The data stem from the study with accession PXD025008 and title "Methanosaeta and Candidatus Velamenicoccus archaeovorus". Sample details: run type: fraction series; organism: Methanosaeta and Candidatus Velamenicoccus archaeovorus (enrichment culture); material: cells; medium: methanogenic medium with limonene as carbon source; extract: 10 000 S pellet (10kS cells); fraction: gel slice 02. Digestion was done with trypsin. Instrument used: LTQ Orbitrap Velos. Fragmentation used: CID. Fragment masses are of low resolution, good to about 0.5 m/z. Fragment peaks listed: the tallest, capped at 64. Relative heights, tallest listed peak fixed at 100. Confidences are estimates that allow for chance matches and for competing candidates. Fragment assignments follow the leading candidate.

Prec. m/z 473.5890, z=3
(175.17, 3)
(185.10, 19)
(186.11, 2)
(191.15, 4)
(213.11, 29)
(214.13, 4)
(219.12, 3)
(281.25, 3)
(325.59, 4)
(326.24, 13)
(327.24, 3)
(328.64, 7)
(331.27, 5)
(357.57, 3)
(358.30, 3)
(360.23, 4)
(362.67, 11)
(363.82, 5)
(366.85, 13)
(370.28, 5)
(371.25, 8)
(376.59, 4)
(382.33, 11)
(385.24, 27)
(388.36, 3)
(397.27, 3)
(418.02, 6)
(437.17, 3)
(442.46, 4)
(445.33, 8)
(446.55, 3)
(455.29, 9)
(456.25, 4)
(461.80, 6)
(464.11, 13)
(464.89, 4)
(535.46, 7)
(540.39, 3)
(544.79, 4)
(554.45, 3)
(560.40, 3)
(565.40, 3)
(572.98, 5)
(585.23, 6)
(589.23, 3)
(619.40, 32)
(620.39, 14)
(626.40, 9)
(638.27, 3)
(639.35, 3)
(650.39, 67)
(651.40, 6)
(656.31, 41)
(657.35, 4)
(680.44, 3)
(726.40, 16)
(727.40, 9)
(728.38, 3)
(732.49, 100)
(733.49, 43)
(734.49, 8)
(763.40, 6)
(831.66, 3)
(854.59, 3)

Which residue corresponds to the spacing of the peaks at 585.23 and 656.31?
The gap comes to 71.08. The residue that fits is alanine (A), residue mass 71.04.

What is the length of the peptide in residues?
The peptide has 12 residues.

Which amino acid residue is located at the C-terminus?
K, that is, lysine.

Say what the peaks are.
388.36 y3 +IQK
535.46 y4 +F
650.39 y5 +D
763.40 y6 +I
382.33 y6^2
585.23 b5
656.31 b6 +A
385.24 b7^2 +I
651.40 y5 iso1
657.35 b6 iso1

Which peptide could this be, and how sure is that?
1) IEEVNAIDFIQK - 0.99

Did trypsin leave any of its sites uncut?
No missed sites.